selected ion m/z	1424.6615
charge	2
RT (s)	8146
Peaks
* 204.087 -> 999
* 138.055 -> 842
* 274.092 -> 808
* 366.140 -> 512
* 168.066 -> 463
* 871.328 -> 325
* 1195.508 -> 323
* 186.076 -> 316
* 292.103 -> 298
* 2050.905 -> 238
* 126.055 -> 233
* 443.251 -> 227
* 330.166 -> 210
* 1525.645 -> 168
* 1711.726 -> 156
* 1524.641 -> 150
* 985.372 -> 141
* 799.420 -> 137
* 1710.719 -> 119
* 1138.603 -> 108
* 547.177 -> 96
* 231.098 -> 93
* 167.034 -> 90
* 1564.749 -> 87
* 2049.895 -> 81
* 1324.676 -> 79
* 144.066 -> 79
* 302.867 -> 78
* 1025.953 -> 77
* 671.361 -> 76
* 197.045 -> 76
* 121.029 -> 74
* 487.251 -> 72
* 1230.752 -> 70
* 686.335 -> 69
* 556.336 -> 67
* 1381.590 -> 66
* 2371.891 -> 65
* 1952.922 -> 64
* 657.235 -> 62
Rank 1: TEVLLDQPEIWGSGQPINPSM[Oxidation]ES[Phospho]PK, 80%; else TEVLLDQPEIWGSGQPINPS[Phospho]M[Oxidation]ESPK, 5%
Positional isomers that this scan does not fully resolve.
Protein's organism: Homo sapiens
Annotation (best match): 231.098 (b2); 330.166 (b3); 443.251 (b4); 556.336 (b5); 671.361 (b6); 799.420 (b7); 871.328 (y7); 985.372 (y8); 1138.603 (b10); 1195.508 (y10); 1324.676 (b11); 1524.641 (y14); 1525.645 (y14 13C); 1710.719 (y15); 1711.726 (y15 13C); 2049.895 (y18)

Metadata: Taxon: Homo sapiens. The sample: material: brain tissue, entorhinal cortex; clinical group: Alzheimer's disease (Braak stage III-IV); extract: Fe(III)-IMAC phosphopeptide enrichment. Digested with trypsin. Data were collected with HCD fragmentation on Q Exactive HF.